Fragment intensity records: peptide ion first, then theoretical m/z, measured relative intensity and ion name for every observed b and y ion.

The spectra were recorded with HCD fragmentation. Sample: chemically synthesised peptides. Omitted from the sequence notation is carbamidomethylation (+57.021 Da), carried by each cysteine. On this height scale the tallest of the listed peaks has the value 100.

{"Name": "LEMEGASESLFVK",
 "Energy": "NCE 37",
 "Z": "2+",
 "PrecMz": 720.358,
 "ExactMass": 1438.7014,
 "peak_mz": [147.1128,243.1339,246.1812,374.1744,393.2496,506.3337,593.3657,722.4083,809.4404,880.4775,934.3823,937.4989,1066.5415,1197.5820,1326.6246],
 "i": [15,100,15,5,29,11,18,8,20,8,2,38,16,11,2],
 "label": ["y1","b2","y2","b3","y3","y4","y5","y6","y7","y8","b9","y9","y10","y11","y12"]}

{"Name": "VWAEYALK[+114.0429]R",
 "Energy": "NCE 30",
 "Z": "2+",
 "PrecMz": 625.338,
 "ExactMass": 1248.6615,
 "peak_mz": [175.1190,286.1550,357.1921,382.7243,417.2568,482.7642,486.2347,530.3409,575.8038,601.3780,649.2980,764.4413,893.4839,964.5211,1150.6003],
 "i": [6,35,10,1,6,1,3,10,6,20,1,33,33,100,4],
 "label": ["y1","b2","b3","y5++","y2","y7++","b4","y3","y8++","y4","b5","y5","y6","y7","y8"]}

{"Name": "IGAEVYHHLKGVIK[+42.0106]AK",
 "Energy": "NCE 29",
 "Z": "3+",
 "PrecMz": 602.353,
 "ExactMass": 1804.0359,
 "peak_mz": [147.1128,171.1128,218.1499,242.1499,371.1925,388.2554,393.2658,501.3395,518.3373,574.8142,586.8668,652.8591,657.4294,668.3984,709.4012,717.9326,782.4539,785.5244,817.9725,846.4832,898.6084,907.4421,1035.6674,1172.7262],
 "i": [5,14,3,6,4,4,2,4,7,3,11,2,9,22,2,23,21,7,25,100,5,3,6,2],
 "label": ["y1","b2","y2","b3","b4","y3","y7++","y4","y9++","b10++","y10++","b12++","y6","y11++","b13++","y12++","y13++","y7","y14++","y15++","y8","b8","y9","y10"]}

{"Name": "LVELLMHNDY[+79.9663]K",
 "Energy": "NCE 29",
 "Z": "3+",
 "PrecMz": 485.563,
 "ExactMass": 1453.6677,
 "peak_mz": [147.1128,213.1598,378.6393,390.1425,444.1595,500.7015,557.2436,619.2123,621.7649,671.2991,756.2712,887.3117],
 "i": [60,50,43,67,27,52,25,21,100,56,74,48],
 "label": ["y1","b2","y5++","y2","y6++","y7++","y8++","y4","y9++","y10++","y5","y6"]}

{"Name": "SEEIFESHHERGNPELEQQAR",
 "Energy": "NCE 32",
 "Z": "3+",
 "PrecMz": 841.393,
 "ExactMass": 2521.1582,
 "peak_mz": [175.1190,217.0819,246.1561,346.1245,374.2146,459.2086,485.7513,502.2732,606.2770,631.3158,649.3340,713.8553,744.3999,776.8424,782.3848,850.9142,873.4424,889.8901,894.4302,958.9515,970.4952,1032.4857,1089.0277,1096.4694,1141.5596,1153.5491],
 "i": [17,73,2,81,2,15,5,13,5,5,10,14,15,8,38,27,2,5,52,51,26,100,27,2,8,24],
 "label": ["y1","b2","y2","b3","y3","b4","y8++","y4","b5","y5","y11++","y12++","y6","b13++","y13++","y14++","y7","b15++","y15++","y16++","y8","y17++","y18++","b9","y10","y19++"]}

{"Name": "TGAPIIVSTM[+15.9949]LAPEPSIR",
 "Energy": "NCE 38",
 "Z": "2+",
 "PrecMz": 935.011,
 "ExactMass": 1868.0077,
 "peak_mz": [159.0764,175.1190,230.1135,288.2030,327.1663,375.2350,440.2504,472.2878,553.3344,601.3304,652.4028,698.3832,769.4203,882.5043,1029.5398,1130.5874,1217.6195,1316.6879,1429.7720],
 "i": [19,21,16,5,24,2,32,100,12,4,4,79,41,27,5,7,21,14,6],
 "label": ["b2","y1","b3","y2","b4","y3","b5","y4","b6","y5","b7","y6","y7","y8","y9","y10","y11","y12","y13"]}

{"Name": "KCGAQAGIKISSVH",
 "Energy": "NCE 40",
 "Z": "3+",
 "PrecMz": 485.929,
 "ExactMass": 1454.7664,
 "peak_mz": [156.0768,255.1452,273.1287,289.1329,308.6472,335.6978,342.1772,417.1915,429.2092,456.2691,542.2933,545.2501,584.3276,616.2872,670.3882,673.3086,786.3927,840.4938,911.5309],
 "i": [100,7,2,3,1,3,5,2,15,1,10,4,2,1,6,6,6,3,2],
 "label": ["y1","y2","b5++","b2","b6++","y6++","y3","b4","y4","y9++","y5","b5","y12++","b6","y6","b7","b8","y8","y9"]}

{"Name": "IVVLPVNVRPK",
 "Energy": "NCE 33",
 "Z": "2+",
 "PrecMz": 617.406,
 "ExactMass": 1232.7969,
 "peak_mz": [147.1128,213.1598,244.1656,312.2282,400.2667,405.2532,425.3122,461.7953,499.3351,511.3295,613.3780,712.4464,809.4992,922.5833,1021.6517,1120.7201],
 "i": [2,66,2,49,2,32,3,10,2,2,8,5,100,19,24,1],
 "label": ["y1","b2","y2","b3","y3","y7++","b4","y8++","y4","y9++","y5","y6","y7","y8","y9","y10"]}

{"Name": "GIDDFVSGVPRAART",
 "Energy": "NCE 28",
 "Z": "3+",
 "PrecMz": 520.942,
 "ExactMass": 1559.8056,
 "peak_mz": [171.1128,286.1397,336.2010,401.1667,414.2459,457.7620,507.2962,548.2351,580.8304,638.3439,695.8573],
 "i": [9,3,1,1,3,18,23,1,21,22,100],
 "label": ["b2","b3","y6++","b4","y8++","y9++","y10++","b5","y11++","y12++","y13++"]}

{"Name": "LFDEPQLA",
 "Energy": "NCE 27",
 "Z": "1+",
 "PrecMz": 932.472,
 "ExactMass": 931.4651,
 "peak_mz": [261.1598,331.1976,376.1867,428.2504,505.2293,557.2930,602.2820,730.3406,843.4247],
 "i": [3,3,9,100,12,3,4,17,20],
 "label": ["b2","y3","b3","y4","b4","y5","b5","b6","b7"]}

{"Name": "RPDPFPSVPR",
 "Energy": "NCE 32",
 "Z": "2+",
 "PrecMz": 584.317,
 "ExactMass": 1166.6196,
 "peak_mz": [175.1190,254.1611,272.1717,369.1881,555.3250,613.3093,797.3940,799.4461,896.4625,914.4730,993.5153,1011.5258],
 "i": [5,9,5,73,5,2,3,100,8,4,1,8],
 "label": ["y1","b2","y2","b3","y5","b5","b7","y7","b8","y8","b9","y9"]}

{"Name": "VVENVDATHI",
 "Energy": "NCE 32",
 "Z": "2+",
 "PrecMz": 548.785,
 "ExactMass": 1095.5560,
 "peak_mz": [132.1019,199.1441,269.1608,328.1867,370.2085,441.2456,442.2296,541.2980,556.2725,655.3409,769.3839,898.4265,965.4687,997.4949],
 "i": [3,72,94,8,33,30,9,6,57,23,43,100,2,16],
 "label": ["y1","b2","y2","b3","y3","y4","b4","b5","y5","y6","y7","y8","b9","y9"]}